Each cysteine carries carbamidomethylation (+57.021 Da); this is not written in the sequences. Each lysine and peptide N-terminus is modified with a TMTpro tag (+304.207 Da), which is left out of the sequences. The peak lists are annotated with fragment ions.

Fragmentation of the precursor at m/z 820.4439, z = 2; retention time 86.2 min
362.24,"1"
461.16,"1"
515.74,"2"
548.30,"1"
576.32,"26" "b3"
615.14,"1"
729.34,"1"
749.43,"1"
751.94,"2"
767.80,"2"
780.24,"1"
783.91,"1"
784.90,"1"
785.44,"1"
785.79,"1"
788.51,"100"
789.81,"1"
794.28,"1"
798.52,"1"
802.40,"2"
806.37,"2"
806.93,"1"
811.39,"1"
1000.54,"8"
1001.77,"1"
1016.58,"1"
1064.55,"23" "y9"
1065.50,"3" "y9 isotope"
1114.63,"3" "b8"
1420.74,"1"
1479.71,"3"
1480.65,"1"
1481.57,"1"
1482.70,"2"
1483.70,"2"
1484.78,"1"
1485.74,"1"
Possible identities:
- GVDPTNLLGM[Oxidation]FR (almost certain, 99%)
Elemental formula: C66[13C]7H119N17[15N]2O21S | Monoisotopic mass: 1638.8724 Da | Residues the ladder does not order: G1-D3, P4-L8, G9-R12

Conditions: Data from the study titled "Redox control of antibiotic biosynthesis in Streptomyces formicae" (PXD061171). Source species: Streptomyces formicae. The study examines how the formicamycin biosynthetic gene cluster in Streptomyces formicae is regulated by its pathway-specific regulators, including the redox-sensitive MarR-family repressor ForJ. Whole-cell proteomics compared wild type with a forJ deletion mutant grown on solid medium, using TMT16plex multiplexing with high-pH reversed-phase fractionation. Recorded for this sample: material: whole-cell biomass; medium: SFM agar; time: 5 days growth. The sample was digested using trypsin. Tandem mass spectra were obtained on Orbitrap Eclipse by means of CID fragmentation. Low-resolution MS/MS; allow 0.5 m/z on fragment masses.